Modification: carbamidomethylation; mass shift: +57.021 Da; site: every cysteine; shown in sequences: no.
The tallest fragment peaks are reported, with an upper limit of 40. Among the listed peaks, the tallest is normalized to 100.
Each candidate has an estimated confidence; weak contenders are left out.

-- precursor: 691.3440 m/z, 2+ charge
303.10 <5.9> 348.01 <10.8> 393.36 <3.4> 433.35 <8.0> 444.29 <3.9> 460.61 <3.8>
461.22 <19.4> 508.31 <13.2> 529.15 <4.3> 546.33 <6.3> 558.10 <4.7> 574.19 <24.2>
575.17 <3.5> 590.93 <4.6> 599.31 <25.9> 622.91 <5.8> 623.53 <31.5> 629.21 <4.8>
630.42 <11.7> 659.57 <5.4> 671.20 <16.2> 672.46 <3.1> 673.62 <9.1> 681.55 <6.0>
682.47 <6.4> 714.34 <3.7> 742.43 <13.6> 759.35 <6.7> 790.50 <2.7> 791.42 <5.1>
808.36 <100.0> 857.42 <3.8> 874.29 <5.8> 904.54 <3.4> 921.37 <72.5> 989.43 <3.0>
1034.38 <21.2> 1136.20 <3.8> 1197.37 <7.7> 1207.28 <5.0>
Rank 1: IAYILNADDM[Oxidation]AR (prob. 0.99)
Calculated mass: 1380.6708 Da
Error: +1.9 ppm
Share of listed intensity explained: 81%
Observed mass: 1380.673 Da
Peaks accounted for: {"b3": 348.01, "a4": 433.35, "b4": 461.22, "y4": 508.31, "a5": 546.33, "b5": 574.19, "b5 isotope": 575.17, "y10(2+)": 599.31, "y5": 623.53, "b6-NH3": 671.20, "precursor-H2O(2+)": 682.47, "b7-NH3": 742.43, "b7": 759.35, "y7": 808.36, "b8-NH3": 857.42, "b8": 874.29, "y8": 921.37, "b9": 989.43, "y9": 1034.38, "y10": 1197.37, "b11": 1207.28}

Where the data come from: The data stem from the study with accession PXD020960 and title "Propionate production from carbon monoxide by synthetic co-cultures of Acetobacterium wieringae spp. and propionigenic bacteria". The study covers Acetobacterium wieringae and Anaerotignum neopropionicum DSM 3847. Sample conditions: strain: Acetobacterium wieringae strain JM + Anaerotignum neopropionicum DSM 3847; material: cell pellet; treatment: carbon monoxide with 20 mM acetate; medium: basal medium with 1 mM formate, 0.1 g/L yeast extract, 20 mM acetate, CO/N2/CO2 (50:30:20) headspace; time: day 15; extract: SDS lysate, in-gel trypsin digest; fraction: gel slice 2. The peptides result from digestion with trypsin. Tandem mass spectra were obtained on LTQ Orbitrap by means of CID fragmentation. The fragment scans are low resolution (about ±0.5 m/z).